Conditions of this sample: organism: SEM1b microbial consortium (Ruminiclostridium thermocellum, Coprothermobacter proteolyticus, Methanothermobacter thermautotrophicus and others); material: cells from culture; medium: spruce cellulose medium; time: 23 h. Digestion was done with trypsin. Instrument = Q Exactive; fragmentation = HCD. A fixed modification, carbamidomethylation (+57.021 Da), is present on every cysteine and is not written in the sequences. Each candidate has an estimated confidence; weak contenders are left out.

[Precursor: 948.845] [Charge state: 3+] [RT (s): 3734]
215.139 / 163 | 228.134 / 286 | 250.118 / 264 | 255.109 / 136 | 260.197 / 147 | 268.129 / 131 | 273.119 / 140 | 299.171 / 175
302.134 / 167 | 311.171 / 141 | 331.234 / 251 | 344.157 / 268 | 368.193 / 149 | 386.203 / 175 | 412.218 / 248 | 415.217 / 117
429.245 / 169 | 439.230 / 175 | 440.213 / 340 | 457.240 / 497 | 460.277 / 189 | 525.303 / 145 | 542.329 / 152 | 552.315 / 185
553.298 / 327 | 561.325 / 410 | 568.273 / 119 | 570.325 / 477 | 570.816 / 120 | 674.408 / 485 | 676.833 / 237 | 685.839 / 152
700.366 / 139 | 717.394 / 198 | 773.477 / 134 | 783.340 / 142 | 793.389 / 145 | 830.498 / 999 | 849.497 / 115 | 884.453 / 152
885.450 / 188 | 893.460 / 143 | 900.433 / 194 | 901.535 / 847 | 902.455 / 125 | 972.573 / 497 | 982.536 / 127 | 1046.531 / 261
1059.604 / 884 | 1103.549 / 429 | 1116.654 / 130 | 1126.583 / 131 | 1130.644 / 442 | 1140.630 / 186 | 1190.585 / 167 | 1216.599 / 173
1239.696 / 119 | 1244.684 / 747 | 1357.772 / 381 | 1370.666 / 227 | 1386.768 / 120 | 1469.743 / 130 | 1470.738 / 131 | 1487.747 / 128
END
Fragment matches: y8 = 830.498, y11 = 1059.604, y9 = 901.535, y13 = 1244.684, y10 = 972.573, y6 = 674.408, y12 = 1130.644, y5 = 561.325, y14 = 1357.772, IN internal = 228.134, NASA internal = 344.157, y3 = 331.234, b15-H2O = 1370.666, y4 = 460.277, INA internal = 299.171, INAS internal = 386.203, TEA internal = 302.134, IT internal = 215.139, b9-H2O = 884.453, y2 = 260.197, NAS internal = 273.119, NAS-H2O internal = 255.109, y7 = 773.477, b16 = 1487.747, b9 = 902.455, ITEA internal = 415.217
Rank 1: LVGN(deam)AIFGQ(deam)SGGPTSVINASAAGVITEALK
Confidence in the match: fair, 80%
Other possibilities: nothing close
Measured neutral mass: 2843.513 Da